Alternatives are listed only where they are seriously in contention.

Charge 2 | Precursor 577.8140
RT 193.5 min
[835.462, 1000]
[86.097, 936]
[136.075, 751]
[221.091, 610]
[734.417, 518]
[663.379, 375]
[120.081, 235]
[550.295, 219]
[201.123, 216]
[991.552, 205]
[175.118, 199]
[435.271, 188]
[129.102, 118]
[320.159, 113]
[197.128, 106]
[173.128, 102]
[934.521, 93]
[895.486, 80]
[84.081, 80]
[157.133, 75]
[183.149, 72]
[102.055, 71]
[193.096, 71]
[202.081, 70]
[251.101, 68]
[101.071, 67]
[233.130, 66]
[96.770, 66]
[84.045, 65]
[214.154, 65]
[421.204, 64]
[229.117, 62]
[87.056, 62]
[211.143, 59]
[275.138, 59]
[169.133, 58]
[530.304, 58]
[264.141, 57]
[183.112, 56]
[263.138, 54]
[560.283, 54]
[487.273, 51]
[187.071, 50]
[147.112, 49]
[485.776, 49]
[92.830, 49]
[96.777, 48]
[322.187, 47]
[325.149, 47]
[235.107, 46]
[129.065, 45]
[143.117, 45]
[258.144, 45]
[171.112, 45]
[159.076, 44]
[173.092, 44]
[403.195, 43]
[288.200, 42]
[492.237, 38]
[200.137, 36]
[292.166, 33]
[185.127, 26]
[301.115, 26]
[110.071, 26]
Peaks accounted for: Imm-L/I 86.097 | Imm-F 120.081 | Imm-Y 136.075 | int. AI-CO 157.133 | int. TA 173.092 | int. VT-CO 173.128 | y1 175.118 | int. VT-H2O 183.112 | int. AI 185.127 | a2 193.096 | int. VT 201.123 | b2 221.091 | int. ID 229.117 | int. GVT 258.144 | a3 292.166 | b3 320.159 | y2 322.187 | b4-H2O 403.195 | b4 421.204 | y3 435.271 | y9-H2O^2 487.273 | y4 550.295 | y5 663.379 | y6 734.417 | y7 835.462 | y9 991.552
Likeliest peptide: YGVTAIDLFR
Chance of being right: 0.99
Molecular formula: C54H83N13O15
Calculated monoisotopic mass: 1153.6132 Da
Precursor mass error: +0.2 ppm
Matched intensity: 74%
Bond coverage: 9 of 9
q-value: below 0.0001
Neutral mass: 1153.613 Da
Order not fixed by the main ion series: none

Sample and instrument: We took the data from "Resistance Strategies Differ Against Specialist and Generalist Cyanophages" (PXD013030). Recorded for this sample: organism: Synechococcus; treatment: cyanophage infection. Protein digestion was performed with trypsin. How were the spectra acquired? On Q Exactive, using HCD.